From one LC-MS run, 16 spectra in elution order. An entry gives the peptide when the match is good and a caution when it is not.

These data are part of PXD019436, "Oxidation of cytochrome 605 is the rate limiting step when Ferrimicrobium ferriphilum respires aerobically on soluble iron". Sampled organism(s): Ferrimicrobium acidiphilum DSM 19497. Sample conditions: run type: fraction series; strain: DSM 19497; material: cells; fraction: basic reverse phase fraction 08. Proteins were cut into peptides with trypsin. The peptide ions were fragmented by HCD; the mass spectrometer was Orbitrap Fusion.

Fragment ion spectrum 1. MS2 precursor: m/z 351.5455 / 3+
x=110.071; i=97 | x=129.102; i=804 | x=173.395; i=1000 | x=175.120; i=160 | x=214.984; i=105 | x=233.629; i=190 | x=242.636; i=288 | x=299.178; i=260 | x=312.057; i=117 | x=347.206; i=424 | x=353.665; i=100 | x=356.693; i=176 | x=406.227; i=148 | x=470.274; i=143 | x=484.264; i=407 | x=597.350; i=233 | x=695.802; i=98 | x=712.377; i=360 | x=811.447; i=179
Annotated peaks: y1 at 175.120, y3 at 347.206, y4 at 484.264, y4^2 at 242.636, y5 at 597.350, y5^2 at 299.178, y6 at 712.377, y6^2 at 356.693, y7 at 811.447, y7^2 at 406.227, y8^2 at 470.274, y4-18^2 at 233.629, H immonium at 110.071
Candidate: LKVDIHTAR
Posterior probability: 99%
PTMs: none; Formula: C46H81N15O13; Calculated monoisotopic mass: 1051.6138 Da; Precursor mass error: +0.8 ppm; Backbone bonds with an ion: 7 of 8; Source protein: Small ribosomal subunit protein uS3 (rpsC, A0A0D8FWT4)

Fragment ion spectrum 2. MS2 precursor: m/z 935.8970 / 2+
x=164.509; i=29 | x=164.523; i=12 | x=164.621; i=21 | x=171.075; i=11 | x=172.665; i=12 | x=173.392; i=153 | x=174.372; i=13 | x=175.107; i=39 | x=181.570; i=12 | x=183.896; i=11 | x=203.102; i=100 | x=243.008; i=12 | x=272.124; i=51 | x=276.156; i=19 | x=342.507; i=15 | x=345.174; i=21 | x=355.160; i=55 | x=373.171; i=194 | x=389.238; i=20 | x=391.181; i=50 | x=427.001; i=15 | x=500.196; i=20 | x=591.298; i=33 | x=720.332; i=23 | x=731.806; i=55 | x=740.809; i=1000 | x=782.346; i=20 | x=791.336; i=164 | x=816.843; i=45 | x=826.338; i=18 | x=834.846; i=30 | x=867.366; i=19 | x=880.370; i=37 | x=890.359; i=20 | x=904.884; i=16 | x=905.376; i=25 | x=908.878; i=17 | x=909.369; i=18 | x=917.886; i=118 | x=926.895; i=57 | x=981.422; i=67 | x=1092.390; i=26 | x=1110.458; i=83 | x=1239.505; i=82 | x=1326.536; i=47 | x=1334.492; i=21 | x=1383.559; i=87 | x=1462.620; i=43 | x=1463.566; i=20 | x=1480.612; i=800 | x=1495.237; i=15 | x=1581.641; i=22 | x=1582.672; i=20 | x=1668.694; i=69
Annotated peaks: y2 at 276.156, y3 at 389.238, y5 at 591.298, y6 at 720.332, y7 at 880.370, y8 at 981.422, y9 at 1110.458, y10 at 1239.505, y11 at 1326.536, y12 at 1383.559, y13 at 1480.612, y13^2 at 740.809, y14 at 1581.641, y14^2 at 791.336, y15 at 1668.694, y15^2 at 834.846, b2 at 203.102, b4 at 391.181, b9 at 890.359, y13-18 at 1462.620, y13-17 at 1463.566, y13-18^2 at 731.806, y15-17^2 at 826.338, b3-18 at 272.124, b4-18 at 373.171, a2 at 175.107, p-18^2 at 926.895, int(PGSEE) at 500.196
Candidate: TTSTPGSEETC(+57.02)ESDIEK
Posterior probability: 99%
PTMs: carbamidomethylation on C11; Formula: C73H119N19O36S; Calculated monoisotopic mass: 1869.7786 Da; Precursor mass error: +0.5 ppm; Backbone bonds with an ion: 13 of 16; Source protein: WD40-like Beta Propeller Repeat protein (FEAC_03170, A0A0D8FXK3)

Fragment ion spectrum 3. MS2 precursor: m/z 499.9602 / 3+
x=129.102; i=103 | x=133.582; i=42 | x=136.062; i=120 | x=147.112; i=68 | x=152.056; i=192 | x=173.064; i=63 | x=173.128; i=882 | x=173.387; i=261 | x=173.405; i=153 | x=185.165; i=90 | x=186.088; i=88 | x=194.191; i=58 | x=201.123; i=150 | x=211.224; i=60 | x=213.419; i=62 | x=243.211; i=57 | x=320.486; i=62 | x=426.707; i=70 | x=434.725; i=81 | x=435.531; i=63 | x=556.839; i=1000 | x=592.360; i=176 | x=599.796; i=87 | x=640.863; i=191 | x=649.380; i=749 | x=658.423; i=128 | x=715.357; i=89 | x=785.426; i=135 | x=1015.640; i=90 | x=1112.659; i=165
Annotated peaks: y1 at 147.112, y6 at 658.423, y11 at 1112.659, y11^2 at 556.839, y12^2 at 592.360, y13^2 at 649.380, b2 at 201.123, y1-18 at 129.102, y13-17^2 at 640.863, a2 at 173.128, int(NA) at 186.088
Candidate: TVNAPASAKPITSLK
Posterior probability: 90%
PTMs: none; Formula: C66H116N18O21; Calculated monoisotopic mass: 1496.8562 Da; Precursor mass error: +1.7 ppm; Backbone bonds with an ion: 5 of 14

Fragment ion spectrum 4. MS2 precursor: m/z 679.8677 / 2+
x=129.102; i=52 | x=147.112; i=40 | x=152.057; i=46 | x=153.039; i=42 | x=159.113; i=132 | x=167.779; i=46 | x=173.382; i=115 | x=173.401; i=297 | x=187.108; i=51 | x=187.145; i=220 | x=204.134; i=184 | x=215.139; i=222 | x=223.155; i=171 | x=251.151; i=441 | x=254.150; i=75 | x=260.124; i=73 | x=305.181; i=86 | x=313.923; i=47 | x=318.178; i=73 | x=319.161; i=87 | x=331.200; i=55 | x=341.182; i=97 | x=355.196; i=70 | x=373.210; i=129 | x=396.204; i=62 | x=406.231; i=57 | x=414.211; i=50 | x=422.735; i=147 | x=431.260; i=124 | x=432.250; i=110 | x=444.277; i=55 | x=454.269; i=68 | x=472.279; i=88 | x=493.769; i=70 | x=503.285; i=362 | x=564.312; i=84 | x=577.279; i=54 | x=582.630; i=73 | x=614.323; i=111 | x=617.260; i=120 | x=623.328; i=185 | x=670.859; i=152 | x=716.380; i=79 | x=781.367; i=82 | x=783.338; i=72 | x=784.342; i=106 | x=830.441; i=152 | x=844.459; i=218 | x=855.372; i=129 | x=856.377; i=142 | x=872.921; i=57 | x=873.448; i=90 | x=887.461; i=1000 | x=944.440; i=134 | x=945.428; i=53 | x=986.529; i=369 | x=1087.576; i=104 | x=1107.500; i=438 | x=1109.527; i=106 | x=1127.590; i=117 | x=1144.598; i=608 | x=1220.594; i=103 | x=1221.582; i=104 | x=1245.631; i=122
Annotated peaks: y1 at 147.112, y2 at 204.134, y3 at 319.161, y4 at 432.250, y8 at 830.441, y9 at 887.461, y10 at 986.529, y10^2 at 493.769, y11 at 1087.576, y12 at 1144.598, y13 at 1245.631, y13^2 at 623.328, b2 at 215.139, b4 at 373.210, b5 at 472.279, y1-18 at 129.102, y2-17 at 187.108, y13-18^2 at 614.323, b3-18 at 254.150, b4-18 at 355.196, b5-18 at 454.269, a2 at 187.145, p-18^2 at 670.859, int(TGT) at 260.124
Candidate: ITGTVGNNAVLN(+0.98)GK
Posterior probability: 35%
Next best: ITGTVGNN(+0.98)AVLNGK [35%]; ITGTVGN(+0.98)NAVLNGK [30%]
The site of the modification is ambiguous.
Source protein: Uncharacterized protein (FEAC_24950, A0A0D8FU75)

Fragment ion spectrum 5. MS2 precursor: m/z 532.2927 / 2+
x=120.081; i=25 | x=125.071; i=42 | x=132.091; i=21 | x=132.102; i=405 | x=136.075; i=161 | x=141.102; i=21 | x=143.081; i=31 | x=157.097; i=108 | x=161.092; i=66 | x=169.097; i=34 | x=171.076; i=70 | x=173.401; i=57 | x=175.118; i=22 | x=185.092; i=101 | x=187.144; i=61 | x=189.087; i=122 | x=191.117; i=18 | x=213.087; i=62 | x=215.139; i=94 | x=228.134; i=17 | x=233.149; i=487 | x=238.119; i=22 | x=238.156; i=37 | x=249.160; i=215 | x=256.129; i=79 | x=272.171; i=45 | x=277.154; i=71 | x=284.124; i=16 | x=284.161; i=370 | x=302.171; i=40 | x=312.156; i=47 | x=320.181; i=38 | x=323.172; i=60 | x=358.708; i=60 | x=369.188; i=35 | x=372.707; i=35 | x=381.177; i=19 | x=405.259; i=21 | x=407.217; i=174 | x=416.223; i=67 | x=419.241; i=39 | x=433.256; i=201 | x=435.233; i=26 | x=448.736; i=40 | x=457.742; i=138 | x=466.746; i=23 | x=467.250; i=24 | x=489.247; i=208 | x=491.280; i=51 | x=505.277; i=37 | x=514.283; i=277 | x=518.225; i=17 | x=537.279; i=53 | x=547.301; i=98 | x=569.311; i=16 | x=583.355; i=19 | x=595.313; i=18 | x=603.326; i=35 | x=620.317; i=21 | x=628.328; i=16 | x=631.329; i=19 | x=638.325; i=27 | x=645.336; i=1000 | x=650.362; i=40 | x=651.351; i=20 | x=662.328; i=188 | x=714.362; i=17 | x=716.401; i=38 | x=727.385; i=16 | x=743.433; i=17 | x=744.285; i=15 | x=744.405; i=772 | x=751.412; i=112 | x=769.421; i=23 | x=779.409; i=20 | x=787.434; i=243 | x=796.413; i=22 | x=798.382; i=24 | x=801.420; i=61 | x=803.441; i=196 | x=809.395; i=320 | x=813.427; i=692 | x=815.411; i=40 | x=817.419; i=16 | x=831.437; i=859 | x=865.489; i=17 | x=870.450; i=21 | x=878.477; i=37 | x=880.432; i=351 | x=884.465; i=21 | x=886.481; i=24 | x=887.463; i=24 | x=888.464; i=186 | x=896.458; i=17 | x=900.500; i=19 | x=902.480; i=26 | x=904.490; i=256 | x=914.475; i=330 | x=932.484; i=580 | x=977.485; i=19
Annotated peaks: y1 at 132.102, y2 at 233.149, y3 at 320.181, y6 at 631.329, y7 at 787.434, b2 at 277.154, b3 at 433.256, b5 at 645.336, b5^2 at 323.172, b6 at 744.405, b6^2 at 372.707, b7 at 831.437, b7^2 at 416.223, b8 at 932.484, b8^2 at 466.746, y2-18 at 215.139, y3-18 at 302.171, y7-18 at 769.421, b6-17 at 727.385, b7-18 at 813.427, b7-18^2 at 407.217, b8-18 at 914.475, b8-18^2 at 457.742, a2 at 249.160, a3 at 405.259, a7 at 803.441, a8 at 904.490, int(ST-28) at 161.092, int(ST-18) at 171.076, int(PD-28) at 185.092, int(ST) at 189.087, int(PD) at 213.087, int(PDV) at 312.156, int(RPD) at 369.188, Y immonium at 136.075, b8^2 iso1 at 467.250
Candidate: YIRPDVSTL
Posterior probability: 99%
PTMs: none; Formula: C48H78N12O15; Calculated monoisotopic mass: 1062.5710 Da; Precursor mass error: -0.1 ppm; Backbone bonds with an ion: 6 of 8; Source protein: ATP-dependent Clp protease proteolytic subunit (clpP, A0A0D8FXX7)

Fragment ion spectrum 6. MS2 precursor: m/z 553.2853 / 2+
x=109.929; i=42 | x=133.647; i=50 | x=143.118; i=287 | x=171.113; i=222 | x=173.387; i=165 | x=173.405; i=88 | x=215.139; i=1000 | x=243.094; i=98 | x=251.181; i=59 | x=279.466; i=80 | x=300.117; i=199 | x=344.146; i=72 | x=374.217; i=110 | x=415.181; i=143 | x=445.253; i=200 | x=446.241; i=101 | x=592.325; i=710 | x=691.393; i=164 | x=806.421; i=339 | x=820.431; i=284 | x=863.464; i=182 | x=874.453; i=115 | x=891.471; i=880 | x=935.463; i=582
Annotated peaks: y4 at 374.217, y5 at 445.253, y6 at 592.325, y7 at 691.393, y8 at 806.421, y9 at 935.463, b2 at 171.113, b4 at 415.181, a2 at 143.118, int(VED) at 344.146
Candidate: AVEDVFAAAGR
Posterior probability: 99%
PTMs: none; Formula: C48H76N14O16; Calculated monoisotopic mass: 1104.5564 Da; Precursor mass error: -0.3 ppm; Backbone bonds with an ion: 6 of 10; Source protein: Acetoin:2,6-dichlorophenolindophenol oxidoreductase subunit alpha (acoA1, A0A0D8FWC0)

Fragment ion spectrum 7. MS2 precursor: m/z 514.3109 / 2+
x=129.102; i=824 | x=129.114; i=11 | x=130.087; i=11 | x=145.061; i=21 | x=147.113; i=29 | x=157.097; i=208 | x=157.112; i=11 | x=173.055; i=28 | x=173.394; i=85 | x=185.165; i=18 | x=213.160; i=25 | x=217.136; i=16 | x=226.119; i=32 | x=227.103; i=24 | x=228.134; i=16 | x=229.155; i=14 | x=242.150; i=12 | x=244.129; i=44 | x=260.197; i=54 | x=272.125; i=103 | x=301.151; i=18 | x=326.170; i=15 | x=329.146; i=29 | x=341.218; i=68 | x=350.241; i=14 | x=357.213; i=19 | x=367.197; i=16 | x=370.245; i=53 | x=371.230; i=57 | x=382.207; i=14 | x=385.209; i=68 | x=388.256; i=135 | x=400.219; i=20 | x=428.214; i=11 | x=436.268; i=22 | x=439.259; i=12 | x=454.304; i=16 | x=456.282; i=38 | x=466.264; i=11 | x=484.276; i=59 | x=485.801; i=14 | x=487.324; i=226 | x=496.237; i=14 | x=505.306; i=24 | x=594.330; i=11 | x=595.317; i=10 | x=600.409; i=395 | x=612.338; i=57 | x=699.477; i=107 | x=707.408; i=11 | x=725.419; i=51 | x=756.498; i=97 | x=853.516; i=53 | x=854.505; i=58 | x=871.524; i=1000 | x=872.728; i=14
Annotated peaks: y1 at 147.113, y2 at 260.197, y3 at 388.256, y4 at 487.324, y5 at 600.409, y6 at 699.477, y6^2 at 350.241, y7 at 756.498, y8 at 871.524, y8^2 at 436.268, y9^2 at 485.801, b2 at 157.097, b3 at 272.125, b4 at 329.146, b5 at 428.214, y1-17 at 130.087, y3-18 at 370.245, y3-17 at 371.230, y8-17 at 854.505, a2 at 129.102, a3 at 244.129, a4 at 301.151, a5 at 400.219, p-18^2 at 505.306, int(N(+0.98)G-28) at 145.061, int(N(+0.98)G) at 173.055, int(VL-28) at 185.165, int(VL) at 213.160, int(VQ) at 228.134, int(QL) at 242.150, int(LVQ) at 341.218, int(N(+0.98)GVL) at 385.209, int(LVQL) at 454.304
Candidate: GVN(+0.98)GVLVQLK
Posterior probability: 99%
PTMs: deamidation on N3; Formula: C46H82N12O14; Calculated monoisotopic mass: 1026.6073 Da; Precursor mass error: -0.1 ppm; Backbone bonds with an ion: 9 of 9; Source protein: Elongation factor Ts (tsf, A0A0D8FVW0)

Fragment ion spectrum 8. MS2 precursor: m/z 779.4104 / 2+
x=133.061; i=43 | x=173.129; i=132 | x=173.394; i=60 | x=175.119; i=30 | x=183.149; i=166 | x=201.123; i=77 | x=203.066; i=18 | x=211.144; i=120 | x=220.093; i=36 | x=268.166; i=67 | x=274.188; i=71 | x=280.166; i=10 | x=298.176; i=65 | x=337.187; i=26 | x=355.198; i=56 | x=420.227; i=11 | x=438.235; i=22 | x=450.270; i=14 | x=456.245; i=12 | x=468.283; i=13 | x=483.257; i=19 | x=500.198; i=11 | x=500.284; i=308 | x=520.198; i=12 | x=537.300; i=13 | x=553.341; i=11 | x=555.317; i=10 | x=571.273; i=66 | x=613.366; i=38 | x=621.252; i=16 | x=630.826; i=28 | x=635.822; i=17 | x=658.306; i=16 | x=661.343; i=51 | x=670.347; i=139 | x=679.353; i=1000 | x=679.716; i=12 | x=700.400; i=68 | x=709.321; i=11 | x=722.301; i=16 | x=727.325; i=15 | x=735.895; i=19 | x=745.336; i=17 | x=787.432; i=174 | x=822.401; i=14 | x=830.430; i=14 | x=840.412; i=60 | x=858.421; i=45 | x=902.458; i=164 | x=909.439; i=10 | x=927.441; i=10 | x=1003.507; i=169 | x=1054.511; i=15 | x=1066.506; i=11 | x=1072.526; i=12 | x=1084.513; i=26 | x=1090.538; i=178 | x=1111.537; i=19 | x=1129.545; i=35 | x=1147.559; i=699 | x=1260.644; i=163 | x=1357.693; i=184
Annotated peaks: y1 at 175.119, y2 at 274.188, y4 at 500.284, y5 at 613.366, y6 at 700.400, y7 at 787.432, y8 at 902.458, y9 at 1003.507, y10 at 1090.538, y11 at 1147.559, y12 at 1260.644, y12^2 at 630.826, y13 at 1357.693, y13^2 at 679.353, y14^2 at 735.895, b2 at 201.123, b3 at 298.176, b5 at 468.283, b6 at 555.317, b9 at 858.421, y4-17 at 483.257, y10-18 at 1072.526, y11-18 at 1129.545, y13-18^2 at 670.347, b3-18 at 280.166, b5-18 at 450.270, b6-18 at 537.300, b9-18 at 840.412, b10-18 at 927.441, a2 at 173.129, a9 at 830.430, int(LP-28) at 183.149, int(DS) at 203.066, int(LP) at 211.144, int(PLG) at 268.166, int(PLGS) at 355.198, int(PLGST) at 456.245, int(PLGSTD) at 571.273
Candidate: SLPLGSTDSSIPQ(+0.98)VR
Posterior probability: 95%
PTMs: deamidation on Q13; Formula: C66H112N18O25; Calculated monoisotopic mass: 1556.8046 Da; Precursor mass error: +1.1 ppm; Backbone bonds with an ion: 13 of 14; Source protein: Sortase family protein (FEAC_29100, A0A0D8FPY8)

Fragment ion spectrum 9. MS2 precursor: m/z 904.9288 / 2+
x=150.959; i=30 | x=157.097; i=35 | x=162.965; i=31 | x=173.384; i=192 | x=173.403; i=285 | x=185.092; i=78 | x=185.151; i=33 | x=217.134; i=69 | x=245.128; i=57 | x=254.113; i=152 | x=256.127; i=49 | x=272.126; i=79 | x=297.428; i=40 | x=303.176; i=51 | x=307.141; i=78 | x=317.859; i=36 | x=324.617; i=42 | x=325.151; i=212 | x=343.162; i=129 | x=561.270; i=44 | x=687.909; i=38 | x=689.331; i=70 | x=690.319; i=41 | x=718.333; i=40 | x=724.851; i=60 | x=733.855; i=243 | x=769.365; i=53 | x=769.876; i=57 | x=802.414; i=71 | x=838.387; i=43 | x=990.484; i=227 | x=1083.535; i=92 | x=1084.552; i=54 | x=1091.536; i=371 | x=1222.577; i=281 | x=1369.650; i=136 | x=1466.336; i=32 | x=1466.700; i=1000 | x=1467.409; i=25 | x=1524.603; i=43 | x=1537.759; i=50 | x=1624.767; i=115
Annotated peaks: y3 at 303.176, y5 at 561.270, y6 at 689.331, y7 at 802.414, y9 at 990.484, y10 at 1091.536, y11 at 1222.577, y12 at 1369.650, y13 at 1466.700, y13^2 at 733.855, y14 at 1537.759, y14^2 at 769.365, y15 at 1624.767, b2 at 185.092, b3 at 272.126, b4 at 343.162, b7 at 718.333, y13-18^2 at 724.851, b3-18 at 254.113, b4-18 at 325.151, a2 at 157.097, int(PF-28) at 217.134, int(PF) at 245.128
Candidate: SPSAPFMTSTLQQ(+0.98)EAGR
Posterior probability: 90%
Next best: SPSAPFMTSTLQ(+0.98)QEAGR [5%]
The site of the modification is ambiguous.
PTMs: deamidation on Q13; Formula: C76H121N21O28S; Calculated monoisotopic mass: 1807.8411 Da; Precursor mass error: +1.1 ppm; Backbone bonds with an ion: 11 of 16; Source protein: DNA topoisomerase 1 (topA, A0A0D8FUM1)

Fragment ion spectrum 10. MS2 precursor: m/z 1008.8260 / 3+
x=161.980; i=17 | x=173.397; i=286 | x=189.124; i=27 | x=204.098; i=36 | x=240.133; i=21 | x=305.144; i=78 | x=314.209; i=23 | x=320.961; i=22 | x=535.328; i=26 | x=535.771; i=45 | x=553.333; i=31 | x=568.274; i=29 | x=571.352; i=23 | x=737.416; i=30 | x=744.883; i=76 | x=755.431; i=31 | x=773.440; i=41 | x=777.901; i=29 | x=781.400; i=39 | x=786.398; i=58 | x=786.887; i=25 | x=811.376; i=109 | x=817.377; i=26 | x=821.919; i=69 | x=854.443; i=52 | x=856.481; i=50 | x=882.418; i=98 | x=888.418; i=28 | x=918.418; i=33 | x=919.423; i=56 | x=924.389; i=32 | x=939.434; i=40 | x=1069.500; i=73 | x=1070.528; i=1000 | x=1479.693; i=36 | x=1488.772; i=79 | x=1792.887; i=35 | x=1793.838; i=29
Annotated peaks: no assignments
Candidate: unassigned

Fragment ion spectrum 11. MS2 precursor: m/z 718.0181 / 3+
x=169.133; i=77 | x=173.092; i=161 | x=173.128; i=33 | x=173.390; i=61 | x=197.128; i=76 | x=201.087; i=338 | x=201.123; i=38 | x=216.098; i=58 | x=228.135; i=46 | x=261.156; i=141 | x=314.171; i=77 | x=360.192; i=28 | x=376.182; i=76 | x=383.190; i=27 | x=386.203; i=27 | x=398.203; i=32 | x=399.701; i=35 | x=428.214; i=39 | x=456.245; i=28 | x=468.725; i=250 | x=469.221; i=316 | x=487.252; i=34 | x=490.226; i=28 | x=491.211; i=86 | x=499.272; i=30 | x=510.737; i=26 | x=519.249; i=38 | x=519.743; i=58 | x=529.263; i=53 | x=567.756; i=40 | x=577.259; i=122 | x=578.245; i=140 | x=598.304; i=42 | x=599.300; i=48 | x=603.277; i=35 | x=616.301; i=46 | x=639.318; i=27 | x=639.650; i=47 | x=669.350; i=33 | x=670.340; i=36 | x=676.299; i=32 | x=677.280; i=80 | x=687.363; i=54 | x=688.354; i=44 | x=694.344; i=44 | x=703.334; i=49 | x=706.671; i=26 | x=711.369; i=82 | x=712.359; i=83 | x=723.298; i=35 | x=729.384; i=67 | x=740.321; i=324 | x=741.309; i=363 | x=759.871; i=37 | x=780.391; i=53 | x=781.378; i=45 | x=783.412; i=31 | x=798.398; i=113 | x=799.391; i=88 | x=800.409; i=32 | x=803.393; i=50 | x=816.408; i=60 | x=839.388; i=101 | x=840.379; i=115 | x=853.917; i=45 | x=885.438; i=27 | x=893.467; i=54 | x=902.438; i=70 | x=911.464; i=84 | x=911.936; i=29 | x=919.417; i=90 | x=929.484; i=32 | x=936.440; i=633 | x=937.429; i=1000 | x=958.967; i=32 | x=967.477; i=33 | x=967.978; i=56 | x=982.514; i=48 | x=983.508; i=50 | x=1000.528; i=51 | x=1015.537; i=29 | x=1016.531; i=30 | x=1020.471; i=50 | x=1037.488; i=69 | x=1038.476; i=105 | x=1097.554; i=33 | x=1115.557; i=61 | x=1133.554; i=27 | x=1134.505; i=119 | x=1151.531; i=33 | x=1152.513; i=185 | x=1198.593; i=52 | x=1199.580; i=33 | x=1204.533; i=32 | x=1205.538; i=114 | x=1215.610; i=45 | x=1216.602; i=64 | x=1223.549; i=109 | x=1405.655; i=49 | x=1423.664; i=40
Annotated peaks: y2 at 261.156, y3 at 376.182, y4 at 490.226, y5 at 577.259, y6 at 740.321, y7 at 839.388, y8 at 936.440, y8^2 at 468.725, y9 at 1037.488, y9^2 at 519.249, y10 at 1152.513, y11 at 1223.549, y13 at 1423.664, y19^3 at 694.344, b2 at 201.087, b3 at 314.171, b4 at 428.214, b5 at 529.263, b6 at 616.301, b7 at 729.384, b8 at 816.408, b9 at 929.484, b10 at 1000.528, b11 at 1115.557, b12 at 1216.602, y6-17 at 723.298, y8-17 at 919.417, y9-17 at 1020.471, y9-17^2 at 510.737, y10-18 at 1134.505, y10-18^2 at 567.756, y11-18 at 1205.538, y11-18^2 at 603.277, y13-18 at 1405.655, y13-18^2 at 703.334, y14-18^2 at 759.871, y15-18^2 at 803.393, y16-18^2 at 853.917, y18-18^2 at 967.477, y18-17^2 at 967.978, b7-18 at 711.369, b7-17 at 712.359, b8-18 at 798.398, b8-17 at 799.391, b10-18 at 982.514, b10-17 at 983.508, b11-18 at 1097.554, b12-18 at 1198.593, b12-17 at 1199.580, a2 at 173.092, int(PV-28) at 169.133, int(SL-28) at 173.128, int(PV) at 197.128, int(SL) at 201.123, int(NT) at 216.098, int(LN) at 228.135, int(PVY) at 360.192
Candidate: AELNTSLSLAN(+0.98)TPVYSNN(+0.98)NK
Posterior probability: 90%
PTMs: deamidation on N11 and deamidation on N18; Formula: C91H146N24O36; Calculated monoisotopic mass: 2151.0332 Da; Precursor mass error: -0.3 ppm; Backbone bonds with an ion: 18 of 19; Source protein: Periplasmic oligopeptide-binding protein (oppA, A0A0D8FXN5)

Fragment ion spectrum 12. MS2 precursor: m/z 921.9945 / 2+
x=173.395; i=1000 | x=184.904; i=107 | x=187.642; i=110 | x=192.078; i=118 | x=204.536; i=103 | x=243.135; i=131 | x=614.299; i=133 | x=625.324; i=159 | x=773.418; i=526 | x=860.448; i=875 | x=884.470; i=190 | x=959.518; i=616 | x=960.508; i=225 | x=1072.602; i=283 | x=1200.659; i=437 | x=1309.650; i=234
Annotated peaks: y7 at 773.418, y8 at 860.448, y9 at 959.518, y10 at 1072.602, y11 at 1200.659, b8 at 884.470, b6-18 at 625.324, int(Q(+0.98)L) at 243.135
Candidate: AQ(+0.98)LETVQLVSPATSLER
Posterior probability: 90%
PTMs: deamidation on Q2; Formula: C79H135N21O29; Calculated monoisotopic mass: 1841.9735 Da; Precursor mass error: +0.5 ppm; Backbone bonds with an ion: 5 of 16; Source protein: Tryptophan synthase alpha chain (trpA, A0A0D8FRM7)

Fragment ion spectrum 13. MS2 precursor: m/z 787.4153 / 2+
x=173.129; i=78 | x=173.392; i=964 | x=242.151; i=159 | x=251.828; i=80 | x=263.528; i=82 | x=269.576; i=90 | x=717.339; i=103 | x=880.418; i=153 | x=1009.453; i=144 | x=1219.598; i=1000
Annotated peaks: y8 at 880.418, y9 at 1009.453, y11 at 1219.598, b3 at 242.151
Candidate: AGIIPLEYGEVGQ(+0.98)AR
Posterior probability: 80%
Next best: anything else [20%]

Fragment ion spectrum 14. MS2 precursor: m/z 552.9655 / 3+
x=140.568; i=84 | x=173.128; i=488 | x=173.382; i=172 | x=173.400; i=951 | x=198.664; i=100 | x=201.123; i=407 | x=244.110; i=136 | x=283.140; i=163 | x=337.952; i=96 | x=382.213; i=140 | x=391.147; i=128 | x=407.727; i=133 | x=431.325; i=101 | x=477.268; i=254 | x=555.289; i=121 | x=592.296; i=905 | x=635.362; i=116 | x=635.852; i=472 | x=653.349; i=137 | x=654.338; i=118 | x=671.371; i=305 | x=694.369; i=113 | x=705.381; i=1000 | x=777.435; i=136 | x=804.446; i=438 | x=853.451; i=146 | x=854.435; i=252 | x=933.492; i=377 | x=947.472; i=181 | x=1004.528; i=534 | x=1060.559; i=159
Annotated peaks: y4 at 477.268, y5 at 592.296, y6 at 705.381, y7 at 804.446, y8 at 933.492, y9 at 1004.528, b2 at 201.123, b9 at 853.451, a2 at 173.128, int(APN) at 283.140
Candidate: SLAPNAVAEVIDTQTK
Posterior probability: 90%
PTMs: none; Formula: C71H121N19O26; Calculated monoisotopic mass: 1655.8730 Da; Precursor mass error: +1.0 ppm; Backbone bonds with an ion: 7 of 15; Source protein: Uncharacterized protein (FEAC_09450, A0A0D8FVC6)

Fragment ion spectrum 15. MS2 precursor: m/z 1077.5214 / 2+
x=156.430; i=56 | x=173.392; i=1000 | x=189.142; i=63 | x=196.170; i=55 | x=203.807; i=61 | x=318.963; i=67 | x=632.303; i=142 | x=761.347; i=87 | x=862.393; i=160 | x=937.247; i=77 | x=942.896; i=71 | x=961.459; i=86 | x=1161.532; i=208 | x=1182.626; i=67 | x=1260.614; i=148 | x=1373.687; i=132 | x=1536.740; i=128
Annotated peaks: y6 at 632.303, y7 at 761.347, y8 at 862.393, y9 at 961.459, y11 at 1161.532, y12 at 1260.614, y13 at 1373.687, y14 at 1536.740
Candidate: GAFVGGEYLVQ(+0.98)AVTEGPSESR
Posterior probability: 85%
Next best: anything else [15%]
PTMs: deamidation on Q11; Formula: C94H144N24O34; Calculated monoisotopic mass: 2153.0277 Da; Precursor mass error: +0.3 ppm; Backbone bonds with an ion: 8 of 20; Source protein: 4-(Hydroxymethyl)benzenesulfonate dehydrogenase TsaD1 (tsaD1, A0A0D8FVS9)

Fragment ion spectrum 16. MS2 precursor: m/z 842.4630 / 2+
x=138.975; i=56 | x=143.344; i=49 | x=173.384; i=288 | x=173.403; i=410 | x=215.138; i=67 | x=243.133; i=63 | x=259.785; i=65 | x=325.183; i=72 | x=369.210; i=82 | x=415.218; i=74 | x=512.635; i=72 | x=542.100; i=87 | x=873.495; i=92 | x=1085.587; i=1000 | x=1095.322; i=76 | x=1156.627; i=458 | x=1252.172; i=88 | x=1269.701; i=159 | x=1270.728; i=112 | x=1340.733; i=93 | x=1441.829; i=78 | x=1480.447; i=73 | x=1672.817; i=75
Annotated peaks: y7 at 873.495, y9 at 1085.587, y10 at 1156.627, y11 at 1269.701, y12 at 1340.733, b2 at 243.133, b4 at 415.218, a2 at 215.138
Candidate: LETALAPDEILTEIR
Posterior probability: 90%
PTMs: none; Formula: C74H126N18O26; Calculated monoisotopic mass: 1682.9091 Da; Precursor mass error: +1.4 ppm; Backbone bonds with an ion: 6 of 14; Source protein: Carbon monoxide dehydrogenase medium chain (cutM1, A0A0D8FX23)